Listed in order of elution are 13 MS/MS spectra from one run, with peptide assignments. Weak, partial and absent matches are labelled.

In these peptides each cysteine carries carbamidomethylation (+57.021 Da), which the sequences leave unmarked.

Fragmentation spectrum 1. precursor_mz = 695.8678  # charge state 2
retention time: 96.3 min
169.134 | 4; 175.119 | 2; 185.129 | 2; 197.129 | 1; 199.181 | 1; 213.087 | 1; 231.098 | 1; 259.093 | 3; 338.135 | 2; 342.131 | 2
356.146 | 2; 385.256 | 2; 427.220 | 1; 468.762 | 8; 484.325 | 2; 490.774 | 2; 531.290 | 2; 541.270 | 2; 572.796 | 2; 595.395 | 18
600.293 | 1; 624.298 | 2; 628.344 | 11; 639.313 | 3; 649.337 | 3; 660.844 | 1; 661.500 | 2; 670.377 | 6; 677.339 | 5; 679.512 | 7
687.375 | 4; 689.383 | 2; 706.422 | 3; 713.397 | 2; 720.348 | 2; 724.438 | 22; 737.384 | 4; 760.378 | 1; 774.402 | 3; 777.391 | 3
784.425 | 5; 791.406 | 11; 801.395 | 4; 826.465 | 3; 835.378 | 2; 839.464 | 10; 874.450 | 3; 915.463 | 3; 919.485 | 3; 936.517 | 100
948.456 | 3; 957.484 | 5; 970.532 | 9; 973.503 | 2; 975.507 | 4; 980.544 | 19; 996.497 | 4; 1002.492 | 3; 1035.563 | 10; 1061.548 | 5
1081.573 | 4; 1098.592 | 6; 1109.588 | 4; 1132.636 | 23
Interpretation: EEPVPDEPLPLR, 0.99
Modified residues: none | Source protein: Eukaryotic translation initiation factor 4E,putative (BN1205_063880, B9Q6Y6) | Observed mass: 1389.721 Da | Order not fixed by the main ion series: P8-L9, P10-L11
Peaks accounted for: 169.134 PV-CO internal; 175.119 y1; 197.129 PV internal; 213.087 PD internal; 231.098 a2; 259.093 b2; 338.135 b3-H2O; 342.131 PDE internal; 356.146 b3; 385.256 y3; 468.762 y8++; 595.395 y5; 706.422 y6-H2O; 724.438 y6; 839.464 y7; 919.485 y8-NH3; 936.517 y8; 1132.636 y10

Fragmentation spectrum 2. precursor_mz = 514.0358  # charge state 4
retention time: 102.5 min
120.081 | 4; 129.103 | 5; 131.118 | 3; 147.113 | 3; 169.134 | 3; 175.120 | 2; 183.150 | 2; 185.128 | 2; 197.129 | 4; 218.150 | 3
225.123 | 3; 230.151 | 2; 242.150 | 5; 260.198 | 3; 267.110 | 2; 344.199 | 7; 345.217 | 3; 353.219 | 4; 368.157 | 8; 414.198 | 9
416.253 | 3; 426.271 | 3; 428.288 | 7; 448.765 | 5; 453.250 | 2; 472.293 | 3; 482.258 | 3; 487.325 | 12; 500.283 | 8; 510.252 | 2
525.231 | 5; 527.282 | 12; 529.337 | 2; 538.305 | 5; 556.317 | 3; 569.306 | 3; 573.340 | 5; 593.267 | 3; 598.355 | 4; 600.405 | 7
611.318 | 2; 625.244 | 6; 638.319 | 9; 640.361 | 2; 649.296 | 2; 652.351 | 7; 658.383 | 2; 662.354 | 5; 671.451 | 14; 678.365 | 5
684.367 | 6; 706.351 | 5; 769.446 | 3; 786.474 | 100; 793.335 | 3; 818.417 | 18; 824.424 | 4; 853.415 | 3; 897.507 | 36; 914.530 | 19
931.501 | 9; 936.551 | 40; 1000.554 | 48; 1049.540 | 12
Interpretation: TKPVFITEHPQIM[Oxidation]SPLAK, 0.99
Modified residues: oxidation on M13 | Source protein: Lysine--tRNA ligase (BN1205_043580, B9Q018) | Observed mass: 2052.114 Da | Order not fixed by the main ion series: T1-K2, P3-V4, I6-E8, P10-I12, M13-S14, P15-L16
Peaks accounted for: 120.081 imm F; 129.103 y1-H2O; 147.113 y1; 218.150 y2; 230.151 b2; 426.271 b4; 428.288 y4; 556.317 b5-NH3; 569.306 y10++; 573.340 b5; 598.355 y6-CH4SO; 662.354 y6; 936.551 y9-CH4SO; 1000.554 y9
Further peaks fit a co-eluting peptide: LQDAINILK, 2+, precursor 514.31. Ions: 242.150 b2; 260.198 y2; 487.325 y4; 600.405 y5; 671.451 y6; 786.474 y7; 914.530 y8

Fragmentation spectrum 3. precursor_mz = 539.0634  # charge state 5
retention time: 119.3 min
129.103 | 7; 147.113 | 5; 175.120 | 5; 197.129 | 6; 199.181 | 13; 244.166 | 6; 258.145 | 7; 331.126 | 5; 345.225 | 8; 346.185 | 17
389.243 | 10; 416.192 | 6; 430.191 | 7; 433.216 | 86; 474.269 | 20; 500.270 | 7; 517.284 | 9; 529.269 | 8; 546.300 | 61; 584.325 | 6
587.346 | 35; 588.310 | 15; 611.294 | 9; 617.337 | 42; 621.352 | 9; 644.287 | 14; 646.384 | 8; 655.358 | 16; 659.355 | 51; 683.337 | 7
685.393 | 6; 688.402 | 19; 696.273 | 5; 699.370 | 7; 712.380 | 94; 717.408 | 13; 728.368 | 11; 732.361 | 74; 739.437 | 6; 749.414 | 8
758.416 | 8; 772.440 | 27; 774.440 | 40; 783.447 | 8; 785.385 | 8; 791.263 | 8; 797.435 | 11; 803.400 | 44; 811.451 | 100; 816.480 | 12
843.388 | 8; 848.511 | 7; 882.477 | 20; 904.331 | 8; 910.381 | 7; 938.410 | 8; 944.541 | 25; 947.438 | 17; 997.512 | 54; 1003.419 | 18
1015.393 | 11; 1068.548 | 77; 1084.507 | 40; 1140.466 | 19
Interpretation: ILQLCDDREDVIHHENWELEK, 0.90
Modified residues: only the fixed ones | Source protein: 2-oxoglutarate dehydrogenase, mitochondrial (BN1205_103920, A0A125YTY5) | Observed mass: 2690.281 Da | Order not fixed by the main ion series: I1-I12, E15-E18, L19-E20
Peaks accounted for: 129.103 y1-H2O; 147.113 y1; 199.181 a2; 258.145 y2-H2O; 389.243 y3; 500.270 y4-H2O; 611.294 y9++; 947.438 y7; 1084.507 y8
Further peaks fit a co-eluting peptide: KPTWAAGVADALSGNR, 3+, precursor 538.62. Ions: 175.120 y1; 346.185 y3; 433.216 y4; 546.300 y5; 584.325 b5; 617.337 y6; 655.358 b6; 712.380 b7; 732.361 y7; 803.400 y8; 811.451 b8; 997.512 b10; 1068.548 b11

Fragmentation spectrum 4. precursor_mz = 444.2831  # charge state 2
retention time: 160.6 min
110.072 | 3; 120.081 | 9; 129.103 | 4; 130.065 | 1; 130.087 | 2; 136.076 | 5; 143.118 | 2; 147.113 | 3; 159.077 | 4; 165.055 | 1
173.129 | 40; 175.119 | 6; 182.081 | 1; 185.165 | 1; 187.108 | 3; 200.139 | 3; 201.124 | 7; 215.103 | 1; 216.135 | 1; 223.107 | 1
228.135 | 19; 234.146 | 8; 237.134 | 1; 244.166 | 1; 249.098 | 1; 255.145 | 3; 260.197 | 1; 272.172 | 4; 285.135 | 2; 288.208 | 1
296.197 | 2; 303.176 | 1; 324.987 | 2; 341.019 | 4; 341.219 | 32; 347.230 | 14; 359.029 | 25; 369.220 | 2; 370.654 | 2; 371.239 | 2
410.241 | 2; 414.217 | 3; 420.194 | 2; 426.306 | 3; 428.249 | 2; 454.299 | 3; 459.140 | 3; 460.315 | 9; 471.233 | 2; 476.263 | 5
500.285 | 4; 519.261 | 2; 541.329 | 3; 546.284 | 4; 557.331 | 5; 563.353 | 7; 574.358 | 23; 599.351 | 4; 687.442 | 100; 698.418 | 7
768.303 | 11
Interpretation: SILNLLSK, 0.99
Modified residues: none | Observed mass: 886.552 Da | Order not fixed by the main ion series: S1-I2
Peaks accounted for: 129.103 y1-H2O; 130.087 y1-NH3; 147.113 y1; 173.129 a2; 200.139 LN-CO internal; 201.124 b2; 216.135 y2-H2O; 228.135 LN internal; 234.146 y2; 296.197 b3-H2O; 341.219 ILN internal; 347.230 y3; 410.241 b4-H2O; 428.249 b4; 460.315 y4; 557.331 y5-NH3; 574.358 y5; 687.442 y6

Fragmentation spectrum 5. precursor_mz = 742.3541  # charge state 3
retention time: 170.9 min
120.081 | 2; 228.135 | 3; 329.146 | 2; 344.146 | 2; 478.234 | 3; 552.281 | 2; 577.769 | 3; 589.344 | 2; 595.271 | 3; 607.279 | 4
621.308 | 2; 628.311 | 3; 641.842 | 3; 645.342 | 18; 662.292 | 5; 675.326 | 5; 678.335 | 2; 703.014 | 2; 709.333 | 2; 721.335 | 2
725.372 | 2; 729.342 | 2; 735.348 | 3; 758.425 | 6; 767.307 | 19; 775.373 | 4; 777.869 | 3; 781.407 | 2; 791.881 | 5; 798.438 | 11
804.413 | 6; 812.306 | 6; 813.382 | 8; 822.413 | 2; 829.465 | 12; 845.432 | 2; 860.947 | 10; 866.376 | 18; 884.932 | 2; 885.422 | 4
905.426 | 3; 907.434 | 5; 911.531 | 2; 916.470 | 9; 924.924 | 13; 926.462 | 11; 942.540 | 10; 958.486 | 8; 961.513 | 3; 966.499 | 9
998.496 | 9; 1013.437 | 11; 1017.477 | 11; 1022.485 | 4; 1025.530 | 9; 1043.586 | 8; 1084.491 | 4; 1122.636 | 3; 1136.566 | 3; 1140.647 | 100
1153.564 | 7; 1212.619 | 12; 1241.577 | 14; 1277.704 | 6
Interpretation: KIVVDENIDDAFVCEMAEK, 0.90
Modified residues: only the fixed ones | Source protein: ATPase, AAA family domain-containing protein (BN1205_062690, B6KM09) | Observed mass: 2224.040 Da | Order not fixed by the main ion series: K1-N7, M16-K19
Peaks accounted for: 120.081 imm F; 478.234 y4; 607.279 y5; 767.307 y6; 781.407 b7-NH3; 798.438 b7; 866.376 y7; 911.531 b8; 1013.437 y8; 1084.491 y9; 1212.619 b11
Further peaks fit a co-eluting peptide: VQM[Oxidation]QLNDTHPTIAIPELMR, 3+, precursor 741.72. Ions: 228.135 b2; 645.342 y5; 758.425 y6; 829.465 y7; 1140.647 y10; 1277.704 y11

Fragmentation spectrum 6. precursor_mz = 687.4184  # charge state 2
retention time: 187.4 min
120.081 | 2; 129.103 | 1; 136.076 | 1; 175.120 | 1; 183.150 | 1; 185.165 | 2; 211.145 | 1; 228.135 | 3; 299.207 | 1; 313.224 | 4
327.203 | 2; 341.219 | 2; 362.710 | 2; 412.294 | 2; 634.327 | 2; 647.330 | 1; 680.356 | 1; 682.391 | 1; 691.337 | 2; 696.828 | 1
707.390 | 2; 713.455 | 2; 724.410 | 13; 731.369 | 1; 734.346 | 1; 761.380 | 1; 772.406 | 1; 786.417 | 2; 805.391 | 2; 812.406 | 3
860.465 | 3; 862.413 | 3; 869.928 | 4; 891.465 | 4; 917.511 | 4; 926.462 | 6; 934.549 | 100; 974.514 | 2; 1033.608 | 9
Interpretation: LGGLVPLPALGNPR, 0.90
Modified residues: none | Observed mass: 1372.822 Da | Order not fixed by the main ion series: L1-G3, P6-L7, P8-P13
Peaks accounted for: 175.120 y1; 183.150 PL-CO internal; 211.145 PL internal; 228.135 b3; 313.224 a4; 327.203 GGLV internal; 341.219 b4; 362.710 y7++; 707.390 y7-NH3; 724.410 y7; 934.549 y9

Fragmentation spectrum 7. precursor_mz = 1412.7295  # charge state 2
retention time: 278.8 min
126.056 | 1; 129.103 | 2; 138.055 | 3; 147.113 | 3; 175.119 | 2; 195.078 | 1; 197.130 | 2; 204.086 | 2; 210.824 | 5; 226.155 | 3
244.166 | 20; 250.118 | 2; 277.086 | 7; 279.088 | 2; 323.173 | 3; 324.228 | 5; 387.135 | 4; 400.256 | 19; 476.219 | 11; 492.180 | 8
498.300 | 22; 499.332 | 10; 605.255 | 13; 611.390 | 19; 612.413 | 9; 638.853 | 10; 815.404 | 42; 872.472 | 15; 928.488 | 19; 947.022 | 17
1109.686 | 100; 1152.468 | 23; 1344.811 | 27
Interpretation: LSQM[Oxidation]EPLLQM[Oxidation]DYSFPSTIVLVGVPK, 0.90
Modified residues: oxidation on M4 and oxidation on M10 | Source protein: Eukaryotic translation initiation factor 3 subunit B (BN1205_053270, B9PYW7) | Observed mass: 2823.444 Da | Order not fixed by the main ion series: L1-M4, P6-L7, Q9-F14, P15-V19, G22-V23
Peaks accounted for: 129.103 y1-H2O; 147.113 y1; 197.130 VP internal; 226.155 y2-H2O; 244.166 y2; 277.086 M[Oxidation]E internal; 324.228 PLL internal; 400.256 y4; 476.219 b4; 492.180 SQM[Oxidation]E internal; 499.332 y5; 605.255 b5; 612.413 y6; 815.404 b7; 928.488 b8; 1109.686 y11

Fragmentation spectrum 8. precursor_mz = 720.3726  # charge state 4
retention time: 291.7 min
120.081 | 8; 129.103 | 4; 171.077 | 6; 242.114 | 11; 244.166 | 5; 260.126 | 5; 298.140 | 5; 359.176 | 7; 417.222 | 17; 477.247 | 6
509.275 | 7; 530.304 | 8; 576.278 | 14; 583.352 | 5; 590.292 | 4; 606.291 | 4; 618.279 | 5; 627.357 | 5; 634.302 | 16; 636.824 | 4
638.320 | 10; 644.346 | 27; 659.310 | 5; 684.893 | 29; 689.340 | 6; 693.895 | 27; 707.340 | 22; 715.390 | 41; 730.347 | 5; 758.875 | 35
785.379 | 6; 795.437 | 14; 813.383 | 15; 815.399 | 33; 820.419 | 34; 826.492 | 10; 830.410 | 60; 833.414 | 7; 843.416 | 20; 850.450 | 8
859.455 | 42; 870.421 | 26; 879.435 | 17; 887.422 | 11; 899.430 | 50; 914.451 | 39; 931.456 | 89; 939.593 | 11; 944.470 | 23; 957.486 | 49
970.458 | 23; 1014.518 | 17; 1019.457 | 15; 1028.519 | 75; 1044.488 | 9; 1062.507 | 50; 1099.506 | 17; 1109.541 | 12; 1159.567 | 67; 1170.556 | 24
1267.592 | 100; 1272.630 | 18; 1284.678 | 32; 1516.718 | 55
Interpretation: VLKPHIHELFATMAEVMTDANLGNAR, 0.90
Modified residues: none | Observed mass: 2877.461 Da | Order not fixed by the main ion series: V1-T12, M13-E15, G23-R26
Peaks accounted for: 120.081 imm F; 417.222 y4; 530.304 y5; 644.346 y6; 684.893 b12-H2O++; 693.895 b12++; 715.390 y7; 813.383 y8-NH3; 830.410 y8; 850.450 b15-H2O++; 859.455 b15++; 931.456 y9; 1044.488 y10-H2O; 1062.507 y10; 1109.541 b20-NH3++

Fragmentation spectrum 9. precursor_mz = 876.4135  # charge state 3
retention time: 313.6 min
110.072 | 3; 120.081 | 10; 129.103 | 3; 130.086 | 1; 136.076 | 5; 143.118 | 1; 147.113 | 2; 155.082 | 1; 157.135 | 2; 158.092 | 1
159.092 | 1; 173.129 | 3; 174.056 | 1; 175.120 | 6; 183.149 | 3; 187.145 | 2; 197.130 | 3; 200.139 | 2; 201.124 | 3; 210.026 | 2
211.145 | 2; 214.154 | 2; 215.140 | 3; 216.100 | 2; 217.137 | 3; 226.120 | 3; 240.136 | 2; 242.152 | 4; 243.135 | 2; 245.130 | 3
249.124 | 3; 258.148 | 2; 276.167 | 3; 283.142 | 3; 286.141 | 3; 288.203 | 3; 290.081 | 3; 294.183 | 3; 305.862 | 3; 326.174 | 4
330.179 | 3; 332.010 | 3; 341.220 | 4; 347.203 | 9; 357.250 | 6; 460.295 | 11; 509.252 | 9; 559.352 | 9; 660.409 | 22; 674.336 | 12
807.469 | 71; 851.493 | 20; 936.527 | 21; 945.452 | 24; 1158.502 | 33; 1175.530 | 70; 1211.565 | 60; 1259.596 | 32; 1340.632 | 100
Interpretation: ETGLSHLCEFIEDCEFTVLATR, 0.90
Modified residues: only the fixed ones | Source protein: Coatomer subunit gamma-1 (COPG1, Q9Y678) | Observed mass: 2626.219 Da | Order not fixed by the main ion series: E1-I11, D13-C14
Peaks accounted for: 110.072 imm H; 120.081 imm F; 158.092 y1-NH3; 173.129 LS-CO internal; 175.120 y1; 201.124 LS internal; 215.140 IE-CO internal; 240.136 GLS-H2O internal; 243.135 IE internal; 249.124 FT internal; 258.148 GLS internal; 276.167 y2; 290.081 CE internal; 330.179 y3-NH3; 347.203 y3; 460.295 y4; 559.352 y5; 660.409 y6; 807.469 y7; 936.527 y8; 1211.565 y10; 1340.632 y11

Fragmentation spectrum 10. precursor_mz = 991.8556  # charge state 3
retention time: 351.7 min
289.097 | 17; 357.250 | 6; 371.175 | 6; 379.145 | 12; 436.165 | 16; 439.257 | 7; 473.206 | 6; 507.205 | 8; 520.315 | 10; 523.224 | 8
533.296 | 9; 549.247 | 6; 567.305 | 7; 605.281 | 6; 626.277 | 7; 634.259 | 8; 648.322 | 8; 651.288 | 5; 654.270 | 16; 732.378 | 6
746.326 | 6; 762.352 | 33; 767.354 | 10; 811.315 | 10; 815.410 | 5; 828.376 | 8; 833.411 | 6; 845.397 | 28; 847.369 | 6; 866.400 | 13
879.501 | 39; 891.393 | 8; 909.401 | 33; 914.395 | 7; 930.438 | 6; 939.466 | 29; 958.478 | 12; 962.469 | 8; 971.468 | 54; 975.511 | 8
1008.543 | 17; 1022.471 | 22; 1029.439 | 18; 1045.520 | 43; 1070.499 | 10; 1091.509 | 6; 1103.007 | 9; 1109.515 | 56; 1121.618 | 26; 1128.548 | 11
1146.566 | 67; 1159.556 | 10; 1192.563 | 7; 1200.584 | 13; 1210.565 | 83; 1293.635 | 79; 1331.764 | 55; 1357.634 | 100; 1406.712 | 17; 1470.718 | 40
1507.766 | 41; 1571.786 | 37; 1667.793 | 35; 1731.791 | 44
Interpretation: LCSLCQPLLDAVSANPLLEPYVYPLK, 0.90
Modified residues: only the fixed ones | Source protein: Eukaryotic translation initiation factor 3 subunit 10, putative (BN1205_047740, B9PUT9) | Observed mass: 2972.545 Da | Order not fixed by the main ion series: L1-D10, A11-N15, P16-L17, P20-V22, P24-K26
Peaks accounted for: 357.250 y3; 520.315 y4; 879.501 y7; 1008.543 y8; 1121.618 y9; 1200.584 b10; 1331.764 y11
Further peaks fit a co-eluting peptide: AFCQFIM[Oxidation]DPICTLFTSIM[Oxidation]NDEKEK, 3+, precursor 990.79. Ions: 379.145 b3; 507.205 b4; 533.296 y4; 648.322 y5; 654.270 b5; 767.354 b6; 909.401 y7; 914.395 b7; 1109.515 y9; 1210.565 y10; 1357.634 y11; 1470.718 y12; 1731.791 y14

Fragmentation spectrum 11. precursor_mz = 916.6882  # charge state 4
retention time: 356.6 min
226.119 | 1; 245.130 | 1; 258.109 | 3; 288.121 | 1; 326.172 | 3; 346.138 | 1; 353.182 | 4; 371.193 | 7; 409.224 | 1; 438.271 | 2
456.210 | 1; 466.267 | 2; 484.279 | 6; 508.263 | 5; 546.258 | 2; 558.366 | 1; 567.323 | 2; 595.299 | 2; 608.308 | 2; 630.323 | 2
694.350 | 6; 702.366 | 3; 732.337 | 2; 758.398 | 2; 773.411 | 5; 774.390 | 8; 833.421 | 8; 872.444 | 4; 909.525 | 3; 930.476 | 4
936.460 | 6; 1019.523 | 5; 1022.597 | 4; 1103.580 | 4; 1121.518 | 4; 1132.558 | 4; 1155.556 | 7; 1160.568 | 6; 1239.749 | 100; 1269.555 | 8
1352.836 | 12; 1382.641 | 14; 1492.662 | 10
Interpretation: VSPQGPQPLDVTTTGSALCWWLDSMYAAHM[Oxidation]SLK, 0.60 / none of these, 0.40
Observed mass: 3662.724 Da
Peaks accounted for: 567.323 y5-CH4SO; 694.350 b7; 702.366 y6; 773.411 y7; 774.390 b8-NH3; 936.460 y8; 1019.523 b10; 1269.555 y11; 1382.641 y12

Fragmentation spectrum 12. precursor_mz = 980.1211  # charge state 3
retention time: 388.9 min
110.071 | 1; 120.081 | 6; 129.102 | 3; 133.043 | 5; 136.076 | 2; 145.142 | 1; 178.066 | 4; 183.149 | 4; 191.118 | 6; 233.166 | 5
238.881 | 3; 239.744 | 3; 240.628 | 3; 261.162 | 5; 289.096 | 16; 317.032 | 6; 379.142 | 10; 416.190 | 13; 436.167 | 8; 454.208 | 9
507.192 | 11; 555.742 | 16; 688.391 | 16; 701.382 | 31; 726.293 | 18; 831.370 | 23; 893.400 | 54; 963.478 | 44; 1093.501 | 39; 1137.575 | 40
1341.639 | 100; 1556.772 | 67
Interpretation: AFCQFIMDPICTLFTSIMNDEKEK, 0.90
Modified residues: only the fixed ones | Source protein: Elongation factor 2, putative (BN1205_043820, B6KID3) | Observed mass: 2937.341 Da | Order not fixed by the main ion series: A1-C3, F5-D8, P9-L13, F14-T15, S16-I17, M18-K24
Peaks accounted for: 120.081 imm F; 129.102 y1-H2O; 133.043 imm C(cam); 191.118 a2; 289.096 CQ internal; 379.142 b3; 436.167 FCQ internal; 507.192 b4; 893.400 y7; 963.478 y16++; 1093.501 y9; 1341.639 y11

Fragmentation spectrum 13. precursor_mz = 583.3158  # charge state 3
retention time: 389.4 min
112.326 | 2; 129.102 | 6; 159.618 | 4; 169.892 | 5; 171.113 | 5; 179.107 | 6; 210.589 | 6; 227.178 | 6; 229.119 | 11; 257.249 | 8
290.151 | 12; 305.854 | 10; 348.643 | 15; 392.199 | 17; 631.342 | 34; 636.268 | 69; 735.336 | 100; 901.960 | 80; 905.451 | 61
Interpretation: VEAFALLVAVVEDMNK, 0.90
Modified residues: none | Source protein: HEAT repeat-containing protein (BN1205_026320, B6KJ39) | Observed mass: 1746.926 Da | Order not fixed by the main ion series: V1-E2, A3-L6, L7-V8, A9-V10, E12-D13, M14-K16
Peaks accounted for: 129.102 y1-H2O; 171.113 VA internal; 227.178 LL internal; 229.119 b2; 290.151 AFA internal; 392.199 y3; 631.342 b6; 636.268 y5; 735.336 y6; 905.451 y8

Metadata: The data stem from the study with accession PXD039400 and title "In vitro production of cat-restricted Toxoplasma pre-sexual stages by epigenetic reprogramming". Species in the dataset: Homo sapiens and Toxoplasma gondii RH. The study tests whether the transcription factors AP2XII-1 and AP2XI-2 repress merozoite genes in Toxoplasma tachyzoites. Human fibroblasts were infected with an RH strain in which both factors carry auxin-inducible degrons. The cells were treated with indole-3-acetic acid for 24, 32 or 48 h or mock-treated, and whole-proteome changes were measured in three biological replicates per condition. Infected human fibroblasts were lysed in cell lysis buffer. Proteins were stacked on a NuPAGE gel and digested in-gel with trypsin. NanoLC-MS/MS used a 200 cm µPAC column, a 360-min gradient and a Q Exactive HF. Recorded for this sample: strain: RH AP2XII-1 mAID / AP2XI-2 mAID; material: infected human foreskin fibroblast cells; genotype: AP2XII-1 and AP2XI-2 conditional double knockdown (auxin-inducible degron); treatment: indole-3-acetic acid (AP2 depletion); time: 48 h; medium: DMEM with 10% fetal bovine serum. enzyme=trypsin. Mass spectrometer: Q Exactive HF.